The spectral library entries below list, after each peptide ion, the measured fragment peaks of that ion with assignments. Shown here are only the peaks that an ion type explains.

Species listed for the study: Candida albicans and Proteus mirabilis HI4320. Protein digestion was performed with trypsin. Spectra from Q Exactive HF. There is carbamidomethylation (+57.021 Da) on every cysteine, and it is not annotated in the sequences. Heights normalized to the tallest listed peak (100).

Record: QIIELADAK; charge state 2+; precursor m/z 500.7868
129.1026,100% y1-H2O
130.0867,47% y1-NH3
147.1128,79% y1
200.1389,27% y2-H2O
201.1244,26% y2-NH3
214.1548,29% a2
218.1500,95% y2
224.1394,23% b2-H2O
242.1496,17% b2
333.1761,29% y3
517.2941,20% y5
646.3398,22% y6
Probability correct: 0.99

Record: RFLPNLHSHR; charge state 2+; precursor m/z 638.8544
120.0810,95% immonium F
157.1088,23% y1-H2O
158.0925,16% y1-NH3
175.1191,100% y1
287.1519,22% b2-NH3
295.1518,12% y2-NH3
312.1783,12% y2
382.1832,10% y3-NH3
389.2675,11% a3
399.2110,10% y3
400.2330,10% b3-NH3
417.2591,10% b3
628.3574,10% b5
630.3437,22% prec-NH3²⁺
630.8444,25% prec-NH3²⁺ M+1
713.4475,17% a6
741.4478,16% b6
850.5054,12% a7
860.4508,40% y7
878.5139,15% b7
937.5342,9% a8
965.5287,12% b8
973.5441,13% y8
1074.5990,13% a9
1102.5822,13% b9
1120.5934,19% y9
Probability correct: 0.99

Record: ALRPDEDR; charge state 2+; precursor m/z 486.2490
157.1086,8% y1-H2O
157.1335,67% a2
158.0923,18% y1-NH3
175.1190,100% y1
185.1283,19% b2
213.0871,8% internal-PD
270.1933,2% internal-LR
273.1181,7% y2-NH3
290.1458,44% y2
313.2345,9% a3
324.2039,6% b3-NH3
341.2292,29% b3
342.1298,4% internal-PDE
385.6767,3% y6-NH3²⁺
401.1781,5% y3-H2O
402.1653,3% y3-NH3
419.1884,39% y3
457.1560,8% internal-PDED
517.1920,3% y4-NH3
534.2145,7% y4
553.3097,45% b5
613.2570,5% y5-H2O
614.2413,7% y5-NH3
631.2685,71% y5
654.3577,9% a6
682.3511,15% b6
770.3369,7% y6-NH3
797.3818,21% b7
Probability correct: 0.99